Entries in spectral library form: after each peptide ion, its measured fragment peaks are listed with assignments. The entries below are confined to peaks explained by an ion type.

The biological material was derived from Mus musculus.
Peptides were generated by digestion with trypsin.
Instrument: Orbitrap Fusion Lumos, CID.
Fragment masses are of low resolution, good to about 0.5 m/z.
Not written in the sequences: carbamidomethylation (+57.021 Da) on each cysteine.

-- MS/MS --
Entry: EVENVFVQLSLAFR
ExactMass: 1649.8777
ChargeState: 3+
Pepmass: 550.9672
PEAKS
	393.3, 100 = y_3
	593.3, 96 = y_5
	506.2, 64 = y_4
	541.0, 63 = y_9 2+
	530.0, 53 = b_9 2+
	473.3, 43 = b_8 2+
	706.5, 43 = y_6
	945.4, 40 = b_8
	322.1, 40 = y_2
	454.2, 38 = b_4-H2O
	656.5, 35 = b_12-H2O 2+
	690.3, 34 = a_6
	665.5, 34 = b_12 2+
	417.9, 30 = y_7 2+
	394.2, 30 = y_3 isotope
	638.5, 27 = y_11-H2O 2+
Confidence: 0.99